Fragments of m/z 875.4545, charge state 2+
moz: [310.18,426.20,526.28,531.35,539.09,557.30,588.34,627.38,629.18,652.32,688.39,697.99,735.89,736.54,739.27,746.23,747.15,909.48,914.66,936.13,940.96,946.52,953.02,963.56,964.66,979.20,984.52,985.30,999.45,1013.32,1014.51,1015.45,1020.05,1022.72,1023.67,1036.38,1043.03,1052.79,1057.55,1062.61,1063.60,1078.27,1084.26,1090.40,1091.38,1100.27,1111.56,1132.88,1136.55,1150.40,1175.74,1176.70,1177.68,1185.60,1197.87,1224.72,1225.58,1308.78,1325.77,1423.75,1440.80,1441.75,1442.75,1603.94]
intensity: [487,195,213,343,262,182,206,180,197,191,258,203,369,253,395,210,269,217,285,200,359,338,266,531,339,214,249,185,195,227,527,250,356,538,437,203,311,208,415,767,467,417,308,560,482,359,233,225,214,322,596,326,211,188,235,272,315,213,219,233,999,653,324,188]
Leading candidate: DTSDGVIVARPITDYK, probability 99%
Modified residues: none
Precursor mass error: -0.0 ppm
Intensity explained: 41%
Backbone bonds with an ion: 9 of 15
Neutral mass: 1748.894 Da
Specificity: one end was not made by the enzyme
Order taken from the database: D1-V6, A9-R10
Peak annotations: 1440.80 -> b14 | 1062.61 -> y9 | 1441.75 -> b14 M+1 | 1175.74 -> y10 | 963.56 -> y8 | 1014.51 -> b10 | 310.18 -> y2 | 1063.60 -> y9 M+1 | 964.66 -> y8 M+1 | 1176.70 -> y10 M+1 | 1224.72 -> b12 | 688.39 -> b7 | 736.54 -> y6 | 1015.45 -> b10 M+1 | 1423.75 -> b14-NH3 | 1111.56 -> b11 | 1325.77 -> b13 | 526.28 -> y4 | 1308.78 -> b13-NH3 | 588.34 -> y10²⁺ | 1603.94 -> b15 | 557.30 -> b6-H2O

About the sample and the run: The sample analysed here came from Arabidopsis thaliana. The peptides come from proteins digested with trypsin. MS instrument: Q Exactive Plus | fragmentation: CID. MS2 resolution: low (0.5 m/z tolerance).